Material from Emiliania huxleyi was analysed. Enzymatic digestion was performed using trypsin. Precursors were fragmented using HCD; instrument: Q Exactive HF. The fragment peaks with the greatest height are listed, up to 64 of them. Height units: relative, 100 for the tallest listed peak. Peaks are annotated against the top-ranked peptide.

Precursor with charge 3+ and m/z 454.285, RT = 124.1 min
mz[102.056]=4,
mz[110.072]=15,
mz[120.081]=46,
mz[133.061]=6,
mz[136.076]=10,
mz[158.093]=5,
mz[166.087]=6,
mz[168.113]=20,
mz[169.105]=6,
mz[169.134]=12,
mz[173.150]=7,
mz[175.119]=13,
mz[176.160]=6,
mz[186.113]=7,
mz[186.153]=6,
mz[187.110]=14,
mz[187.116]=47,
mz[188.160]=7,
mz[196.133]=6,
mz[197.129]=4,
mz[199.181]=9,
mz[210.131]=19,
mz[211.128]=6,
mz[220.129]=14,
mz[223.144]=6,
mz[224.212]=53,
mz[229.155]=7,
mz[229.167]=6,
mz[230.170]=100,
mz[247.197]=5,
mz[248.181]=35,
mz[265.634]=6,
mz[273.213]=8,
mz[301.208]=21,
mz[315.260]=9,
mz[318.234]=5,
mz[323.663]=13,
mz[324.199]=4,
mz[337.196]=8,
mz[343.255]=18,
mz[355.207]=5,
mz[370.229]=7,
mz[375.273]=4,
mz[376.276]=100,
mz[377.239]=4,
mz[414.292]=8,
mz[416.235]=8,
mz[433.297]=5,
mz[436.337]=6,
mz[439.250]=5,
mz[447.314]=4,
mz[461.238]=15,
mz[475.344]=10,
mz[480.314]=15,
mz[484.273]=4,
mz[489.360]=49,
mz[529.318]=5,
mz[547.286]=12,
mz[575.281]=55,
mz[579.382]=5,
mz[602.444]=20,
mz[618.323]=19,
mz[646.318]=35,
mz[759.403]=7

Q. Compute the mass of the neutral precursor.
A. First m/z − 1.00728, then × 3: 1359.833 Da.

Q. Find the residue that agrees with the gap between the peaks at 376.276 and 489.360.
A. The gap equals 113.084 and corresponds to leucine or isoleucine (L/I), which has a residue mass of 113.084.

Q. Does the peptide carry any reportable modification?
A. Yes, report a TMT 6/10/11-plex tag on the N-terminus, carbamidomethylation on C2 and a TMT 6/10/11-plex tag on K8.

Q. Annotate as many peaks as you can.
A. 376.276 = y1, 489.360 = y2, 602.444 = y3, 301.208 = b1, 461.238 = b2, 575.281 = b3, 646.318 = b4, 759.403 = b5, 273.213 = a1, 547.286 = a3, 618.323 = a4, 230.170 = cleaved tag

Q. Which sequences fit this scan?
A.
1. (+229.16)-AC(+57.02)NALLLK(+229.16) (prob. 99%)

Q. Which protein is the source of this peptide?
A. phosphopyruvate hydratase (EMIHUDRAFT_420746, R1DW82), residues 402 to 409; the same sequence is also encoded elsewhere (other genes: 1).

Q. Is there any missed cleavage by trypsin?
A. No missed sites.

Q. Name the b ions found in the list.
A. b1, b2, b3, b4 and b5.